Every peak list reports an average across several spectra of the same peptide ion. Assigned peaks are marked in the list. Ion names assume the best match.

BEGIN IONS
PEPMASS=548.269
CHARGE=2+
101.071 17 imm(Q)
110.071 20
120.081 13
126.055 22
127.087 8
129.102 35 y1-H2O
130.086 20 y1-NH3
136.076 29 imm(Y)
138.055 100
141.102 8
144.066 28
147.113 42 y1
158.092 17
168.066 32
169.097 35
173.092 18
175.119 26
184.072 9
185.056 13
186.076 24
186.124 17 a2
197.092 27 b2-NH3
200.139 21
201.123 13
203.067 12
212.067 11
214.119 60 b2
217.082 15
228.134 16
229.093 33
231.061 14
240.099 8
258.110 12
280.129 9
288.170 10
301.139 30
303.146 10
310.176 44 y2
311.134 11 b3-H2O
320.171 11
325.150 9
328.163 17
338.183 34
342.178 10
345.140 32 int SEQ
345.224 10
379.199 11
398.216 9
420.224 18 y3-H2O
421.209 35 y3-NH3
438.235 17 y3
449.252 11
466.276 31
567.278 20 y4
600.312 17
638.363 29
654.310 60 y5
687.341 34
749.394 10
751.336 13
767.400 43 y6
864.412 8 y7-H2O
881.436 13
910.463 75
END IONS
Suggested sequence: VNN[+0.9840]LSEQYK (80%) or VN[+0.9840]NLSEQYK (15%)
Protein: Probable protease SohB (sohB, P0AG14)

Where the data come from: Species sampled: Escherichia coli. Dissociation method: HCD.